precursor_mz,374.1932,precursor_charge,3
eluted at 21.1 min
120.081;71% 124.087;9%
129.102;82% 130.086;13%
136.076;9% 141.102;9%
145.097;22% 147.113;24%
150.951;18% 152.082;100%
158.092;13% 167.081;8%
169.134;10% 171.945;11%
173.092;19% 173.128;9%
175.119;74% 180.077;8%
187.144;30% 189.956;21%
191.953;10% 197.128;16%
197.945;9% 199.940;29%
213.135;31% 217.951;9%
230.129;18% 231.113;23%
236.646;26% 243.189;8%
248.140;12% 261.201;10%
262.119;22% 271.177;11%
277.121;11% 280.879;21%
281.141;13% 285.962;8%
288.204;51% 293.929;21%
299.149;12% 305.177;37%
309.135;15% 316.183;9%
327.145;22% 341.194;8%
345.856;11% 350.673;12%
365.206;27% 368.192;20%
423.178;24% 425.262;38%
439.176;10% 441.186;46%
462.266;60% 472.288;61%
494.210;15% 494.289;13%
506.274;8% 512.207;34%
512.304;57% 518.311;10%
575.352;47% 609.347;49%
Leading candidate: [+42.0106]-HFNAPSHIR
Assignment confidence: 90%
Elemental formula: C50H73N17O13
Theoretical neutral mass: 1119.5574 Da
Precursor mass error: +0.4 ppm
Matched intensity: 44%
Bonds covered: 7 of 8
Measured neutral mass: 1119.558 Da
Order not shown by the fragments: P5-S6
Labelled peaks: y1+ = 175.119, y2+ = 288.204, y3+ = 425.262, y3++ = 213.135, y5+ = 609.347, y5++ = 305.177, b1+ = 180.077, b2+ = 327.145, b3+ = 441.186, y1-NH3+ = 158.092, y2-NH3+ = 271.177, y4-H2O+ = 494.289, y4-NH3++ = 248.140, b2-H2O+ = 309.135, b3-H2O+ = 423.178, b4-H2O+ = 494.210, a1+ = 152.082, a2+ = 299.149, precursor-H2O+++ = 368.192, int(FN) = 262.119, imm(F) = 120.081

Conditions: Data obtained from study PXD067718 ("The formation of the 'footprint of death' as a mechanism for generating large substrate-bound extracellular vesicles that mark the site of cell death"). This sample is of Homo sapiens origin. Sample details: strain: A431; treatment: BH3-mimetic cocktail (ABT-737 plus S63845); dose: 2.5 µM ABT-737, 0.5 µM S63845. For digestion, trypsin was used. Instrument and fragmentation method: Orbitrap Eclipse, HCD.